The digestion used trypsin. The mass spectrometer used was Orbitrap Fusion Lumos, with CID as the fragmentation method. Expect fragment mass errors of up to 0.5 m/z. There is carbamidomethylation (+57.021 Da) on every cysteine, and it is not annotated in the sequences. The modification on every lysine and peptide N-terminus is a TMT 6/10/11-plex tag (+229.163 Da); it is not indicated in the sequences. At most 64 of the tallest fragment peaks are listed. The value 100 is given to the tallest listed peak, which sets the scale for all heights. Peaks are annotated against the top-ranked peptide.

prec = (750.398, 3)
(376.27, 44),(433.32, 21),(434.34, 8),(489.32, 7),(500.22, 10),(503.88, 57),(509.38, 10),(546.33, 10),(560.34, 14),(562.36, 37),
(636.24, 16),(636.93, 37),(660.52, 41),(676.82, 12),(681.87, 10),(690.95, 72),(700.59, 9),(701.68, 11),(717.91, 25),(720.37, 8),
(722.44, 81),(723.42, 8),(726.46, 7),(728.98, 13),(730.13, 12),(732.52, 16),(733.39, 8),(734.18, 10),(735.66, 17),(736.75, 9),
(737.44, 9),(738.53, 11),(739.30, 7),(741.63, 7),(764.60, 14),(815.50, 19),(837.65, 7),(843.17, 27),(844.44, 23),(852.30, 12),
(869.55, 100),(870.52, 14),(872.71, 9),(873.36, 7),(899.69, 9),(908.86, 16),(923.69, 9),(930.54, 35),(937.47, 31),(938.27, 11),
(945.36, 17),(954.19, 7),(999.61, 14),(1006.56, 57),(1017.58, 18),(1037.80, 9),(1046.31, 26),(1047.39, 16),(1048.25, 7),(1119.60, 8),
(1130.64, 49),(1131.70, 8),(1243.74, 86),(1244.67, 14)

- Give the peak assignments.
  376.27 y(1) | 562.36 y(2) | 722.44 y(3) | 869.55 y(4) | 1006.56 y(5) | 503.88 y(5)++ | 1119.60 y(6) | 560.34 y(6)++ | 660.52 y(8)++ | 717.91 y(9)++ | 954.19 y(13)++ | 700.59 b(4) | 815.50 b(5) | 930.54 b(6) | 1017.58 b(7) | 509.38 b(7)++ | 1130.64 b(8) | 1243.74 b(9) | 690.95 b(10)++ | 764.60 b(11)++ | 844.44 b(12)++ | 937.47 b(13)++ | 681.87 b(10)-H2O++ | 723.42 y(3) iso1 | 870.52 y(4) iso1 | 1131.70 b(8) iso1 | 1244.67 b(9) iso1

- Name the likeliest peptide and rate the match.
  #1 IQQTDDSLIHFCWK (very high)

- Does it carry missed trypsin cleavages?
  None.

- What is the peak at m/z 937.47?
  At m/z 937.47: b(13)++, corresponding to the first 13 residues (IQQTDDSLIHFCW), charge 2+.

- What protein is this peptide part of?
  Proteasomal ubiquitin receptor ADRM1 (ADRM1, Q16186), residues 49 to 62.